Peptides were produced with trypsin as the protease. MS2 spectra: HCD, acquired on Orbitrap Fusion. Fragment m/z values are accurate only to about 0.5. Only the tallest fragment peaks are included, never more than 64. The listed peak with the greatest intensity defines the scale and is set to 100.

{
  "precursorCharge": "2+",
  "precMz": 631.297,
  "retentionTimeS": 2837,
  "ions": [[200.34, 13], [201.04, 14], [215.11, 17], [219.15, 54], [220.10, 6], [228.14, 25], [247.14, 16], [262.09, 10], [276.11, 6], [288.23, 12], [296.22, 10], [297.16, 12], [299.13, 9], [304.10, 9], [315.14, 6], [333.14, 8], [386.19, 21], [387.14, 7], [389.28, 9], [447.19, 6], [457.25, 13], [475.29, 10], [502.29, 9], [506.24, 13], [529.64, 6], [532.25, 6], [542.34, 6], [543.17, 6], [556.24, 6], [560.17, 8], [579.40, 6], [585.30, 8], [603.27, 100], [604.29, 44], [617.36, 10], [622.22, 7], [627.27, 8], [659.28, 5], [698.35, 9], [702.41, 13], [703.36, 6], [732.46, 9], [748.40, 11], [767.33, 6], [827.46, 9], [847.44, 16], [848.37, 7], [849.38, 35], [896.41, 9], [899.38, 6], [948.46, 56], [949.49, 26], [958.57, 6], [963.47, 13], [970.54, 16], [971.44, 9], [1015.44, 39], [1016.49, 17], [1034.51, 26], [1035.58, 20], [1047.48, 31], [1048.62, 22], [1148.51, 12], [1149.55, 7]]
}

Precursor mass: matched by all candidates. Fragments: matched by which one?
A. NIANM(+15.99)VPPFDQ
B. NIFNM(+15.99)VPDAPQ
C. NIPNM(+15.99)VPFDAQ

A, which is NIANM(+15.99)VPPFDQ. Counting the matched b and y ions gives 11 for A, 3 for B and 3 for C.

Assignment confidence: 0.99
Peak assignments:
ion	m/z
b2	228.14
y2	262.09
b3	299.13
y4	506.24
a5	532.25
b5-H2O	542.34
b5	560.17
y5-H2O	585.30
y5	603.27
y5 isotope	604.29
precursor-H2O^2+	622.22
b6	659.28
y6	702.41
y6 isotope	703.36
y7	849.38
y8	963.47
y9	1034.51
y9 isotope	1035.58